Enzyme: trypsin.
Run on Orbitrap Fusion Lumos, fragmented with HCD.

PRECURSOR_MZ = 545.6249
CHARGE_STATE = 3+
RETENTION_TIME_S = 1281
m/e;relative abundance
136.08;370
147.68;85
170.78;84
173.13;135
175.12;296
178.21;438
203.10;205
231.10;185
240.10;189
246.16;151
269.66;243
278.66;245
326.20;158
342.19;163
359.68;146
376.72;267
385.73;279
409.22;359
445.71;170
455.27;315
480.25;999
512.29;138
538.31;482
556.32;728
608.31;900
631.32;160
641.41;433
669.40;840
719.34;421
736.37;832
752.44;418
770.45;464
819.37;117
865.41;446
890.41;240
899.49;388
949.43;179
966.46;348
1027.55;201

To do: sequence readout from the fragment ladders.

From precursor m/z 545.6249 and charge 3+, the neutral mass comes to 1633.853 Da.

The y series goes from the C-terminus, and its starting value is water plus a proton (19.018):
y1 175.12: +156.10 = R
y2 246.16: +71.04 = A
y3 409.22: +163.06 = Y
y4 480.25: +71.03 = A
y5 608.31: +128.06 = Q
y6 736.37: +128.06 = Q
y7 865.41: +129.04 = E
y8 966.46: +101.05 = T
Spacing between the final y ion and MH+: 668.40 = a gap of unknown composition

b fragments, read from the N-terminus, starting with one proton (1.007):
b ion 342.19: +341.18 = a gap of unknown composition
b ion 455.27: +113.08 = L/I
b ion 556.32: +101.05 = T
b ion 669.40: +113.08 = L/I
b ion 770.45: +101.05 = T
b ion 899.49: +129.04 = E
b ion 1027.55: +128.06 = Q

Partial sequence: [341.18]LTLTEQQAYAR. Read L as L or I.

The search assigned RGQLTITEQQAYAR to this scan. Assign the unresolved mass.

341.18: RGQ, 341.181 by calculation
Its calculated mass is 1633.854 Da, and the precursor gives 1633.853.

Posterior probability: 0.99
Annotation: {"y4": 480.25, "y5": 608.31, "b6": 669.40, "y6": 736.37, "b5": 556.32, "b5-H2O": 538.31, "b7": 770.45, "y7": 865.41, "a6": 641.41, "y6-NH3": 719.34, "b7-H2O": 752.44, "b8": 899.49, "immonium Y": 136.08, "y3": 409.22, "y8": 966.46, "b4": 455.27, "y1": 175.12, "b7(2+)": 385.73, "b7-H2O(2+)": 376.72, "b5(2+)": 278.66, "b5-H2O(2+)": 269.66, "internal-TE-CO": 203.10, "b9": 1027.55, "internal-TE": 231.10, "y8-NH3": 949.43, "b3": 342.19, "b6-H2O(2+)": 326.20, "y2": 246.16}